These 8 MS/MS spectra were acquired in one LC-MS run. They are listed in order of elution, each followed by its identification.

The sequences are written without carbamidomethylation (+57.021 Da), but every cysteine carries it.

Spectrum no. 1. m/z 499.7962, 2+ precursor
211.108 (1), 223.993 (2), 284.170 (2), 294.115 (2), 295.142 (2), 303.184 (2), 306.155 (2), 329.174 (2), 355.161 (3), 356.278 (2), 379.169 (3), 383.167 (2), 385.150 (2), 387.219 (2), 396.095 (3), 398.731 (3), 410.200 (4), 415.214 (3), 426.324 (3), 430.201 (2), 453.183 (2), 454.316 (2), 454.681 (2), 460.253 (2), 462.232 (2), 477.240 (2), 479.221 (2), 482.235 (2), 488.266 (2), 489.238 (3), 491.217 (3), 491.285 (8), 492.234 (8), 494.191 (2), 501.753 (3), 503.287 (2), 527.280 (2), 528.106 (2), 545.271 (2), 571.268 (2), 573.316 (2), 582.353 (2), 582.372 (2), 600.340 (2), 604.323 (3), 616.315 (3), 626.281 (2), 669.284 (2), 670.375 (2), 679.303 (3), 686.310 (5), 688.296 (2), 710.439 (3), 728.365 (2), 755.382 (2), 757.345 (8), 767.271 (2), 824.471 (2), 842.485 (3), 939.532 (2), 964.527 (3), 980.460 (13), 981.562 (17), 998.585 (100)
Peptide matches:
#1 RLLAQQNR | 0.90
Fragment assignments: [(454.32, "b4"), (491.29, "prec-17^2"), (545.27, "y4"), (582.37, "b5"), (616.32, "y5"), (710.44, "b6"), (824.47, "b7"), (842.49, "y7"), (998.59, "prec")]

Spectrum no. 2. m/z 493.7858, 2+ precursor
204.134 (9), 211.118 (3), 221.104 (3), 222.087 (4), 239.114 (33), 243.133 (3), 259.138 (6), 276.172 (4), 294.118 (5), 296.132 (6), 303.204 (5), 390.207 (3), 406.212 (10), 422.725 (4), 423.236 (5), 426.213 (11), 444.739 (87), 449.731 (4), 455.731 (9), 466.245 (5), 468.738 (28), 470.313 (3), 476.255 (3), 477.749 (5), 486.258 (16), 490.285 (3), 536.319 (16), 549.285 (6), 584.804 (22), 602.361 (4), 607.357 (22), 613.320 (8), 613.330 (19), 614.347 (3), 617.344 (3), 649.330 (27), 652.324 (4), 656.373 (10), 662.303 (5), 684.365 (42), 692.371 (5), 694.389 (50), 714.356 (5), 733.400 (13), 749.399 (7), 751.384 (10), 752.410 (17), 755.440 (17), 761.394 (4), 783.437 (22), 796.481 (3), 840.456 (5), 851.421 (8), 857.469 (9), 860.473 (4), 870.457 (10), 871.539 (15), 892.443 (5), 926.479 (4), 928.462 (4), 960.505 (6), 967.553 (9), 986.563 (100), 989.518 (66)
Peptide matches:
#1 DRLVEAVGK | 0.98
Fragment assignments: [(204.13, "y2"), (303.20, "y3"), (486.26, "y5-17"), (613.33, "b5"), (656.37, "a6"), (684.37, "b6"), (755.44, "a7"), (783.44, "b7"), (840.46, "b8"), (871.54, "y8"), (986.56, "prec")]

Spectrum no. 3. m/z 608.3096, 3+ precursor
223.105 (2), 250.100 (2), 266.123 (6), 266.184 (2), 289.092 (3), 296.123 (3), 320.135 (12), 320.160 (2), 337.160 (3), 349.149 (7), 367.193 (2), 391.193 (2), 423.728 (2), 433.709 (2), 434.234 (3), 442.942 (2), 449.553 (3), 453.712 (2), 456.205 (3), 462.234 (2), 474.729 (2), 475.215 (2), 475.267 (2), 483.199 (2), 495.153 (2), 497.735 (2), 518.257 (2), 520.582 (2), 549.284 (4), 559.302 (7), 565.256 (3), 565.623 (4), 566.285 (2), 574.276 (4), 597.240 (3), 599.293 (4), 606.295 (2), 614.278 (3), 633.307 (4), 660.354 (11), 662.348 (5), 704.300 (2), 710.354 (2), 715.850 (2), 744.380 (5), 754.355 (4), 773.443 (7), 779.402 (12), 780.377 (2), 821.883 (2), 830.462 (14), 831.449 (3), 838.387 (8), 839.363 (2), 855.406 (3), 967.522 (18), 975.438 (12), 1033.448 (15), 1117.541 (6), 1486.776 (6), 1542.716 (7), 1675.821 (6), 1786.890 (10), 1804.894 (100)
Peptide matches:
#1 QHAYNLEHGITPESVK | 0.99
Fragment assignments: [(266.12, "b2"), (320.14, "b3-17"), (337.16, "b3"), (349.15, "int(AYN)"), (462.23, "int(AYNL)"), (475.27, "y9-18^2"), (483.20, "b4-17"), (559.30, "y5"), (565.62, "y15^3"), (597.24, "b5-17"), (614.28, "b5"), (660.35, "y6"), (662.35, "y12^2"), (773.44, "y7"), (779.40, "y14^2"), (780.38, "b14-18^2"), (830.46, "y8"), (838.39, "b7-18"), (839.36, "b7-17"), (967.52, "y9"), (975.44, "b8-18"), (1033.45, "b9-17"), (1486.78, "y13")]

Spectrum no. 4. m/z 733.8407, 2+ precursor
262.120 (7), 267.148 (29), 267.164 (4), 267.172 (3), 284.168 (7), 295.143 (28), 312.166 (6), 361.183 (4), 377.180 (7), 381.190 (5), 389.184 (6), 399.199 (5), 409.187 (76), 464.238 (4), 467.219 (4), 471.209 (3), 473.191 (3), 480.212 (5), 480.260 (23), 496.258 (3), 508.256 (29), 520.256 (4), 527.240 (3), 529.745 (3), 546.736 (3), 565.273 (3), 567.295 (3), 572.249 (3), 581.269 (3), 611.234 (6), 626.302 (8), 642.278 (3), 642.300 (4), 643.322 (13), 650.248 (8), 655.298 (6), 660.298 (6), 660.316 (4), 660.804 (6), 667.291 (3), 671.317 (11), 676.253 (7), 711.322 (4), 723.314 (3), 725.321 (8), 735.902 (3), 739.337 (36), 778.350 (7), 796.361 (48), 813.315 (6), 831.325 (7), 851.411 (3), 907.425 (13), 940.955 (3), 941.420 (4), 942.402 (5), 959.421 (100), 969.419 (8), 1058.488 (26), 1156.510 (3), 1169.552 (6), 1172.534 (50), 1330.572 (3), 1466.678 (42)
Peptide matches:
#1 FFNVYGPNEDHK | 0.99
Fragment assignments: [(262.12, "int(FN)"), (267.15, "a2"), (284.17, "y2"), (295.14, "b2"), (377.18, "int(NVY)"), (381.19, "a3"), (399.20, "y3"), (409.19, "b3"), (471.21, "y8-18^2"), (480.21, "y8^2"), (480.26, "a4"), (508.26, "b4"), (529.75, "y9^2"), (642.28, "y5"), (643.32, "a5"), (660.30, "y11^2"), (660.80, "y11^2 isotope"), (671.32, "b5"), (711.32, "b6-17"), (725.32, "prec-17^2"), (739.34, "y6"), (778.35, "y7-18"), (796.36, "y7"), (941.42, "y8-18"), (942.40, "y8-17"), (959.42, "y8"), (1058.49, "y9"), (1172.53, "y10")]

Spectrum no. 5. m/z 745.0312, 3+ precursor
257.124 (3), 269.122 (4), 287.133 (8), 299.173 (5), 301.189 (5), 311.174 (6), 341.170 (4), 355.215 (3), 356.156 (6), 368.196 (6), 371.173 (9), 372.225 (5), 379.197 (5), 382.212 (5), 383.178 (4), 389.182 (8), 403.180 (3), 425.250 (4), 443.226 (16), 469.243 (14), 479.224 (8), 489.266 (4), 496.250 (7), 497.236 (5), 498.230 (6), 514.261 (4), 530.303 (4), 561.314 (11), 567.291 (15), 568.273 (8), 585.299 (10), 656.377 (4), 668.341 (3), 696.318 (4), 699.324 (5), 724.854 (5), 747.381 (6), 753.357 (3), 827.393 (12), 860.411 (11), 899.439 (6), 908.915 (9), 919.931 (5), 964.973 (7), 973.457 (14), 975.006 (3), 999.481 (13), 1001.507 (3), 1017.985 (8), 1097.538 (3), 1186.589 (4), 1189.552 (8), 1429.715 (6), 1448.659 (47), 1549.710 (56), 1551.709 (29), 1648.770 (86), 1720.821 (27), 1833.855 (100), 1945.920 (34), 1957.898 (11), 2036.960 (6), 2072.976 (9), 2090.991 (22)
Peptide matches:
#1 AAGSLNAVTGAMGGAAADADETRR | 0.90
Fragment assignments: [(257.12, "int(GGAA)"), (269.12, "b4-18"), (287.13, "b4"), (299.17, "int(LNA)"), (382.21, "b5-18"), (496.25, "b6-18"), (497.24, "b6-17"), (514.26, "b6"), (561.31, "y4"), (567.29, "b7-18"), (568.27, "b7-17"), (585.30, "b7"), (696.32, "y14^2"), (747.38, "y6"), (860.41, "y18^2"), (908.92, "y19-17^2"), (964.97, "y20-18^2"), (1189.55, "y12"), (1448.66, "y15"), (1549.71, "y16"), (1648.77, "y17"), (1833.86, "y19"), (2072.98, "y22-18"), (2090.99, "y22")]

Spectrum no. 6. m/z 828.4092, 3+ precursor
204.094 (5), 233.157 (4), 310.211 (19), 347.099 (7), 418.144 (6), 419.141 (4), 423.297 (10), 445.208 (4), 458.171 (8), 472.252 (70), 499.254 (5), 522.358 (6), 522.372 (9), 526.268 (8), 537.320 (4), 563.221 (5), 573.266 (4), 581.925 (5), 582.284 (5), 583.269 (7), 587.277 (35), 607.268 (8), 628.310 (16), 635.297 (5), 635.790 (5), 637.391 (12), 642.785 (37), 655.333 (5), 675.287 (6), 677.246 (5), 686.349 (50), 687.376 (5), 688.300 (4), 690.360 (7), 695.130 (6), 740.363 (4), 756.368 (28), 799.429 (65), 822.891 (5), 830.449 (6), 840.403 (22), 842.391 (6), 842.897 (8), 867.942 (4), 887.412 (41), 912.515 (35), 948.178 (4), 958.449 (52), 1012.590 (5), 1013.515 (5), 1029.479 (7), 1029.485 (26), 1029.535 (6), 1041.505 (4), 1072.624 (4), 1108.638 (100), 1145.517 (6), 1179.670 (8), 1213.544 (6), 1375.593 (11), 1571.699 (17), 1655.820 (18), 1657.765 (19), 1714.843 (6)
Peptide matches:
#1 TPGVICGAMAADCAPVLLVDPEAR | 0.98
Fragment assignments: [(310.21, "int(PVL)"), (423.30, "int(PVLL)"), (472.25, "y4"), (587.28, "y5"), (628.31, "b6"), (637.39, "int(PVLLVD)"), (686.35, "y6"), (756.37, "b8"), (799.43, "y7"), (887.41, "b9"), (912.52, "y8"), (958.45, "b10"), (1029.49, "b11"), (1108.64, "y10"), (1179.67, "y11"), (1375.59, "b14"), (1571.70, "b16")]

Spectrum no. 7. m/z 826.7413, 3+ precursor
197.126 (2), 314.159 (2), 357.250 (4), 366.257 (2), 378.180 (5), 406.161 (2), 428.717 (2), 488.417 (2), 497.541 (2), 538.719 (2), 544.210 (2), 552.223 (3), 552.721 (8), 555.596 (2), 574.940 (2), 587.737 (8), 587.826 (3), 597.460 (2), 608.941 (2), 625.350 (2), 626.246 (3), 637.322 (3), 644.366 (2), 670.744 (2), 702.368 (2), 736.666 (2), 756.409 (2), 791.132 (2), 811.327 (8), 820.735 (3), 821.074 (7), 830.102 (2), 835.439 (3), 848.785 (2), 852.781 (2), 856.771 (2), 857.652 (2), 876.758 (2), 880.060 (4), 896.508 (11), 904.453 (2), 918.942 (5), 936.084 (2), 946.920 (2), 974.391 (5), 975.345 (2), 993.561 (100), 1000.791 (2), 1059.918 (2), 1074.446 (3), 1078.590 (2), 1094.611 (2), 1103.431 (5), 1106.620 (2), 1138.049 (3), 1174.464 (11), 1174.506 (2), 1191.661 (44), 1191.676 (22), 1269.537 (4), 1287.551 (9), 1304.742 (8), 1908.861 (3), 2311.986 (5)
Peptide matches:
#1 FTFDDGQYEALPTPPVVEDPLK | 0.90
Fragment assignments: [(357.25, "y3"), (378.18, "b3-18"), (587.83, "y11-17^2"), (626.25, "b5"), (637.32, "int(PPVVED)"), (644.37, "y12-17^2"), (811.33, "b7"), (820.74, "prec-18^3"), (821.07, "prec-18^3 isotope"), (896.51, "y8"), (974.39, "b8"), (993.56, "y9"), (1094.61, "y10"), (1103.43, "b9"), (1174.46, "b10"), (1191.66, "y11"), (1269.54, "b11-18"), (1287.55, "b11"), (1304.74, "y12")]

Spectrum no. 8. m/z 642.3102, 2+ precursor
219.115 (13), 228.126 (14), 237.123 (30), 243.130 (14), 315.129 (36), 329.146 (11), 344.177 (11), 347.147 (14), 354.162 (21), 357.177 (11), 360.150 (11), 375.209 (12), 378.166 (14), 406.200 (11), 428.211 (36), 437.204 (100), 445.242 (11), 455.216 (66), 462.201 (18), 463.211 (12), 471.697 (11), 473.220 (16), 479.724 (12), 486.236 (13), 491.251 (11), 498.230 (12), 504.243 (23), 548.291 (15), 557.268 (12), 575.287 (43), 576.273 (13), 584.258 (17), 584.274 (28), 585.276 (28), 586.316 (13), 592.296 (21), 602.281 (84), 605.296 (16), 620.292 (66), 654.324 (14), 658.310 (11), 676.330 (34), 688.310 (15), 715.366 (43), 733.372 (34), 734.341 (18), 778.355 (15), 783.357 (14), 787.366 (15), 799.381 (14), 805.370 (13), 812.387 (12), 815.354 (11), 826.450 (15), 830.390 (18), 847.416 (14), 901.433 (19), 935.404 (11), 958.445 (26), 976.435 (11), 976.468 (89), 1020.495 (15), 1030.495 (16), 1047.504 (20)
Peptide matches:
#1 ELETFLNEAFA | 0.99
Fragment assignments: [(237.12, "y2"), (243.13, "b2"), (315.13, "int(NEA)"), (344.18, "a3"), (354.16, "b3-18"), (357.18, "int(LNE)"), (378.17, "int(ETF)"), (428.21, "int(LNEA)"), (437.20, "y4"), (455.22, "b4-18"), (473.22, "b4"), (491.25, "int(LETF)"), (504.24, "int(FLNE)"), (592.30, "a5"), (602.28, "b5-18"), (620.29, "b5"), (715.37, "b6-18"), (733.37, "b6"), (830.39, "b7-17"), (847.42, "b7"), (958.45, "b8-18"), (976.47, "b8"), (1047.50, "b9")]

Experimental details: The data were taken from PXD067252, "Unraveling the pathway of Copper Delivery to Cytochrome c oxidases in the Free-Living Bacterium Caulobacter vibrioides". Organism(s): Caulobacter vibrioides NA1000. Sample conditions: strain: NA1000; material: whole cells. The digestion used trypsin. The experiment used timsTOF Pro as its mass spectrometer.